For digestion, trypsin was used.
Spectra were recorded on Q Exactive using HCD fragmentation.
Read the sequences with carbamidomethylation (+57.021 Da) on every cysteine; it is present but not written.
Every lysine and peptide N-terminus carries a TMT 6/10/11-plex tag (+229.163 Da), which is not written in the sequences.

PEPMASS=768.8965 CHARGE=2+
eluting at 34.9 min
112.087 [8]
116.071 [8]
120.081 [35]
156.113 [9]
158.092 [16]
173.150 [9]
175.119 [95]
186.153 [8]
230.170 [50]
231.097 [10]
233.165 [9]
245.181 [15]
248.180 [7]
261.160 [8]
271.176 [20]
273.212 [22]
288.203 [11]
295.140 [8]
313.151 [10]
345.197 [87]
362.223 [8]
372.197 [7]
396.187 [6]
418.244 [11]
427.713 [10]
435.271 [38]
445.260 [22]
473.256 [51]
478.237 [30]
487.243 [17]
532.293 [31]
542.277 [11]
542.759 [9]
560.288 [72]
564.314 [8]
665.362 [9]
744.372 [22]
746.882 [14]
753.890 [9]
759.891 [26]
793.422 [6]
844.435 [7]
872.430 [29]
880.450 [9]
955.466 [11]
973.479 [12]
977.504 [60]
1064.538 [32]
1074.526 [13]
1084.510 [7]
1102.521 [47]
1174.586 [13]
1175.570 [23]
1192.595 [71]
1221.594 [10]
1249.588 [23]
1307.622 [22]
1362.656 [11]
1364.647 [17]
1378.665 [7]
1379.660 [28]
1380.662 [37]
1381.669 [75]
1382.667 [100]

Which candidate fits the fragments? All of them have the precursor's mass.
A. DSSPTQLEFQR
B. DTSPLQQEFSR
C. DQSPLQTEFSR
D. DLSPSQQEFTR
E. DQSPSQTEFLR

E: DQSPSQTEFLR. Match counts for b and y ions: 4 for A, 4 for B, 9 for C, 4 for D and 18 for E.

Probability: 0.99
Peak annotations: 175.119 -> y1, 288.203 -> y2, 435.271 -> y3, 564.314 -> y4, 665.362 -> y5, 793.422 -> y6, 880.450 -> y7, 977.504 -> y8, 1064.538 -> y9, 1192.595 -> y10, 345.197 -> b1, 473.256 -> b2, 560.288 -> b3, 744.372 -> b5, 872.430 -> b6, 973.479 -> b7, 1102.521 -> b8, 1249.588 -> b9, 158.092 -> y1-NH3, 271.176 -> y2-NH3, 418.244 -> y3-NH3, 1174.586 -> y10-H2O, 1175.570 -> y10-NH3, 542.277 -> b3-H2O, 955.466 -> b7-H2O, 1084.510 -> b8-H2O, 445.260 -> a2, 532.293 -> a3, 844.435 -> a6, 1074.526 -> a8, 1221.594 -> a9, 759.891 -> precursor-H2O++, 231.097 -> int TE, 233.165 -> int FL-CO, 261.160 -> int FL, 295.140 -> int QSP-H2O, 313.151 -> int QSP, 112.087 -> imm. R-NH3, 120.081 -> imm. F, 230.170 -> cleaved tag